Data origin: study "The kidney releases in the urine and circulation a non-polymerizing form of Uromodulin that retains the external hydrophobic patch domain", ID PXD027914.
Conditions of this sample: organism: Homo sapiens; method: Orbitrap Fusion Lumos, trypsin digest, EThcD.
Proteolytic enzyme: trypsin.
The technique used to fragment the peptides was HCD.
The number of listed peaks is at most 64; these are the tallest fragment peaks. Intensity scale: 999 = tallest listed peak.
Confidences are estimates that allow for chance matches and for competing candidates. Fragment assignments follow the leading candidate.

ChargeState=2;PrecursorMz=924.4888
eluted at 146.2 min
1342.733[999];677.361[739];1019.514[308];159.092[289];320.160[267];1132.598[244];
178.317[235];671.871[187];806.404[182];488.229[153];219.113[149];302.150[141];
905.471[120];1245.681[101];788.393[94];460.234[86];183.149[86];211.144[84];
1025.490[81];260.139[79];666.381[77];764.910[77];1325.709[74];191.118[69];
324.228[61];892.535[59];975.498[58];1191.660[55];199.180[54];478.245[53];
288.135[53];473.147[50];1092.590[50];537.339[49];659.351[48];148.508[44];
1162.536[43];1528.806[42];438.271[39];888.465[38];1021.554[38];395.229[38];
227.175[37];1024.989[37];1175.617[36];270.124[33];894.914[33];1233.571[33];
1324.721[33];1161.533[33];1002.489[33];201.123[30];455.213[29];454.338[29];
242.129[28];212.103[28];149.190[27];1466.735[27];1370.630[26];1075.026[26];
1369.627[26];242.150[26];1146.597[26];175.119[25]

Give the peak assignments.
- 159.092: immonium W
- 183.149: int PL-CO
- 191.118: a2
- 199.180: int LL-CO
- 211.144: int PL
- 219.113: b2
- 227.175: int LL
- 260.139: int TW-CO
- 270.124: int TW-H2O
- 288.135: int TW
- 302.150: b3-H2O
- 320.160: b3
- 324.228: int PLL
- 395.229: y3
- 438.271: int PLLN
- 488.229: b4-H2O
- 537.339: int PLLNV
- 659.351: y6-H2O
- 666.381: int PLLNVE
- 671.871: y12++
- 677.361: y6
- 764.910: y13++
- 788.393: y7-H2O
- 806.404: y7
- 905.471: y8
- 1002.489: y9-NH3
- 1019.514: y9
- 1132.598: y10
- 1245.681: y11
- 1324.721: y12-H2O
- 1342.733: y12
- 1528.806: y13

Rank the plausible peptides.
AFTWPLLNVEPGQTFK
Estimated confidence: very strong